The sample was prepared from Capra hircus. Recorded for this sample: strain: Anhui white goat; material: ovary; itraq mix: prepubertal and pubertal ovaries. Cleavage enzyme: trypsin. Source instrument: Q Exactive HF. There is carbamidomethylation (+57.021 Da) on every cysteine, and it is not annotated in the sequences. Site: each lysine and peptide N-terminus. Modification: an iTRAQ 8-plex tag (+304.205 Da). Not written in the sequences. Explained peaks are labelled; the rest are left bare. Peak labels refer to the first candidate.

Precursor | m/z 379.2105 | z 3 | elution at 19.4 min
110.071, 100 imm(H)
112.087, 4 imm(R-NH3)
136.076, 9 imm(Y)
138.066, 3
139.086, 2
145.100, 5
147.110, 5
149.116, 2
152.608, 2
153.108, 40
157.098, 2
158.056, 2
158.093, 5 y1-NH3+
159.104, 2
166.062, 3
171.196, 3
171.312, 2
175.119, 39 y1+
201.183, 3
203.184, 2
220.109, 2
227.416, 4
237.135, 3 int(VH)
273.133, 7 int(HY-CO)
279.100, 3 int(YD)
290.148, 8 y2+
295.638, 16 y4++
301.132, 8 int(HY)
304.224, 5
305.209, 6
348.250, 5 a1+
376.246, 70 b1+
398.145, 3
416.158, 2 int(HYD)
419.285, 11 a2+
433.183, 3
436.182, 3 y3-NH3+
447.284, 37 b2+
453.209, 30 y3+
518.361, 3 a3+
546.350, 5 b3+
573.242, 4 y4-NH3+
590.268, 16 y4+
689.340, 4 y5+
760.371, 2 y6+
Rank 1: AAVHYDR
P(correct): 99%
Not ruled out: none found
Molecular formula: C43[13C]7H78N15[15N]O14 | Monoisotopic mass: 1134.6089 Da | Precursor mass error: +0.7 ppm | Matched intensity: 79% | Neutral mass: 1134.610 Da